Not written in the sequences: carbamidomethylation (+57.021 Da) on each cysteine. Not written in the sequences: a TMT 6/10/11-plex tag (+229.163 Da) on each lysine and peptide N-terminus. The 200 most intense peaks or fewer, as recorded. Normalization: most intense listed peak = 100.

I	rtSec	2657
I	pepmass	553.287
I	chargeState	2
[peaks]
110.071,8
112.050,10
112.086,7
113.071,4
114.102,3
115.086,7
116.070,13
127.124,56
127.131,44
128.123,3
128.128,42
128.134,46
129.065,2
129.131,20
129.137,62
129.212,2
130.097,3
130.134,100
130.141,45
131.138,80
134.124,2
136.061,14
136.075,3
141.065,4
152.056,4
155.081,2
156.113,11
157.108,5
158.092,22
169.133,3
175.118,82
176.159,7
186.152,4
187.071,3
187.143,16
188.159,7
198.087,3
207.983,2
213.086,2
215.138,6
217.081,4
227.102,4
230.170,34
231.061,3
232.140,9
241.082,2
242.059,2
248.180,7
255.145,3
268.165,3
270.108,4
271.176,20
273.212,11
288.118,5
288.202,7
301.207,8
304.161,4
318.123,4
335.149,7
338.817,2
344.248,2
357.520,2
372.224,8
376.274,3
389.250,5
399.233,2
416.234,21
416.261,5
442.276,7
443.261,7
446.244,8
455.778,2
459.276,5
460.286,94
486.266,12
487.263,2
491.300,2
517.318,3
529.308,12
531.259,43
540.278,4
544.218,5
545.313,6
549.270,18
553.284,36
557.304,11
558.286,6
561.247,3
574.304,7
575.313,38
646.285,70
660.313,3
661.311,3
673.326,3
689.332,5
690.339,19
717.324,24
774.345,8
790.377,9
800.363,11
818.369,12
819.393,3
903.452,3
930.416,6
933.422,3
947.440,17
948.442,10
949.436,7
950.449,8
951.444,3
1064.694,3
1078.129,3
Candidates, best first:
  ADDN[+0.9840]ATIR (near certain)
PTMs: deamidation on N4; Formula: C42[13C]4H77N12[15N]O18; Calculated monoisotopic mass: 1104.5614 Da; Species: Homo sapiens; Observed mass: 1104.559 Da; Order not shown by the fragments: none
Fragment assignments: 112.086 [Imm-R-NH3]; 127.124 [tag reporter]; 127.131 [tag reporter]; 128.123 [tag reporter]; 128.128 [tag reporter]; 128.134 [tag reporter]; 129.131 [tag reporter]; 129.137 [tag reporter]; 130.134 [tag reporter]; 130.141 [tag reporter]; 131.138 [tag reporter]; 157.108 [y1-H2O]; 158.092 [y1-NH3]; 175.118 [y1]; 187.071 [internal N[+0.9840]A]; 187.143 [internal TI-CO]; 215.138 [internal TI]; 230.170 [whole tag]; 231.061 [internal DD]; 270.108 [internal N[+0.9840]AT-H2O]; 271.176 [y2-NH3]; 273.212 [a1]; 288.118 [internal N[+0.9840]AT]; 288.202 [y2]; 301.207 [b1]; 372.224 [y3-NH3]; 389.250 [y3]; 416.234 [b2]; 442.276 [y4-H2O]; 443.261 [y4-NH3]; 460.286 [y4]; 531.259 [b3]; 553.284 [prec²⁺]; 557.304 [y5-H2O]; 558.286 [y5-NH3]; 575.313 [y5]; 646.285 [b4]; 689.332 [a5]; 690.339 [y6]; 717.324 [b5]; 790.377 [a6]; 800.363 [b6-H2O]; 818.369 [b6]

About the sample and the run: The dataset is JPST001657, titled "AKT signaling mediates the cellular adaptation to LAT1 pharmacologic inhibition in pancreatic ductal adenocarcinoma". Derived from Homo sapiens. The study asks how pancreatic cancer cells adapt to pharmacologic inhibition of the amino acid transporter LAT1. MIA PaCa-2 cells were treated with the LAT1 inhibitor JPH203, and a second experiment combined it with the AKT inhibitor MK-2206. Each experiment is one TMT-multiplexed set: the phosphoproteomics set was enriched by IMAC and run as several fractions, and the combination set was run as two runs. Recorded for this sample: strain: MIA PaCa-2; material: cells. The sample was digested using trypsin. The instrument in this experiment was Q Exactive.